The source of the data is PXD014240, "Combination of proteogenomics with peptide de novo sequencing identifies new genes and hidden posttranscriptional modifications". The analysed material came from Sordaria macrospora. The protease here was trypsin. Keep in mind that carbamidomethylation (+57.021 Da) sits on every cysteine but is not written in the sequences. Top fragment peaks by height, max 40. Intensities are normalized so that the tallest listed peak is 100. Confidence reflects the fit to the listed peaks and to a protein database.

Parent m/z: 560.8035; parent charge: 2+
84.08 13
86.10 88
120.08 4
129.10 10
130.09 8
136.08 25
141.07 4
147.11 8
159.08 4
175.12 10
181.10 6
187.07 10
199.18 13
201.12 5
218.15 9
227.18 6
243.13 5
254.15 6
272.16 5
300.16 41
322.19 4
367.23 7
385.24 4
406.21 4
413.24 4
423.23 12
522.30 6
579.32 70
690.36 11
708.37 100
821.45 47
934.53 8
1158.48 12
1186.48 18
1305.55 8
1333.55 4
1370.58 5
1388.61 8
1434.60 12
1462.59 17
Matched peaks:
* 175.12 = y1 +R
* 322.19 = y2 +F
* 423.23 = y3 +T
* 522.30 = y4 +V
* 579.32 = y5 +G
* 708.37 = y6 +E
* 821.45 = y7 +L
* 934.53 = y8 +L
* 187.07 = b2 +AD
* 300.16 = b3 +L
* 413.24 = b4 +L
* 406.21 = y3-NH3
* 690.36 = y6-H2O
* 159.08 = a2
* 272.16 = a3
* 385.24 = a4
* 199.18 = int. LL-CO
* 201.12 = int. VT
* 227.18 = int. LL
* 243.13 = int. LE
* 86.10 = L/I immonium
* 120.08 = F immonium
Best hit: ADLLEGVTFR 99%
PTMs: none
Intensity explained: 72%
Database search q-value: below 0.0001
Taxon: Sordaria macrospora
Measured neutral mass: 1119.592 Da